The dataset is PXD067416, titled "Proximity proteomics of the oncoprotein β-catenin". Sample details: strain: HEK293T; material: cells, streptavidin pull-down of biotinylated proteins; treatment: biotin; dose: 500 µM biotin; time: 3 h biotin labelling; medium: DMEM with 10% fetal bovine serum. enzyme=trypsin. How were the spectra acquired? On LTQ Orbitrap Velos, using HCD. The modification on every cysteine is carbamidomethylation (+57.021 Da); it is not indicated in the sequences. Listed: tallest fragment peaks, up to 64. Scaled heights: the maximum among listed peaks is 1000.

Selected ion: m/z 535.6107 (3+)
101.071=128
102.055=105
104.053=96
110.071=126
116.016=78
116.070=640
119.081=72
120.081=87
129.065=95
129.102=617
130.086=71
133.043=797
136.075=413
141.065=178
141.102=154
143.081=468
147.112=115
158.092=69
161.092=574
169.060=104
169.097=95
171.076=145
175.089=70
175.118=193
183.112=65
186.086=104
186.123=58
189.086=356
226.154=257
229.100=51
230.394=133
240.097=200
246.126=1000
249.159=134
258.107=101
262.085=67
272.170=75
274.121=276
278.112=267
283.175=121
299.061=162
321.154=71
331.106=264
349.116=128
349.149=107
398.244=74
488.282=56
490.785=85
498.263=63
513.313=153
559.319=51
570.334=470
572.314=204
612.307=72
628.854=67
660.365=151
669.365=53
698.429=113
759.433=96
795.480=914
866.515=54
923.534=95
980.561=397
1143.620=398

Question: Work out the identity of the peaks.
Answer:
y1: 175.118
y4: 513.313
y5: 570.334
y6: 698.429
y7: 795.480
y7(2+): 398.244
y8: 866.515
y9: 923.534
y10: 980.561
y10(2+): 490.785
y11: 1143.620
y11(2+): 572.314
y12(2+): 628.854
b2: 189.086
b3: 349.116
y1-NH3: 158.092
b2-H2O: 171.076
b3-H2O: 331.106
a2: 161.092
internal-GGA: 186.086
internal-YGG: 278.112
internal-PKG: 283.175
internal-YGGA: 349.149
immonium Q: 101.071
immonium C(cam): 133.043
immonium Y: 136.075

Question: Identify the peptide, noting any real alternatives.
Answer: {"STCIYGGAPKGPQIR": "firm, 99%"}

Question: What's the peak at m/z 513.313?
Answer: At m/z 513.313: y4, corresponding to the last 4 residues (PQIR), charge 1+.

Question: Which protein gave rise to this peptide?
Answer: Probable ATP-dependent RNA helicase DDX5 (DDX5, P17844), residues 198 to 212 (shared; other genes: 1).

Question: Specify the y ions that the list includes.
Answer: y1, y4, y5, y6, y7, y8, y9, y10, y11 and y12.

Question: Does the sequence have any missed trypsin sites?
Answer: 1; cleavage was missed after K10.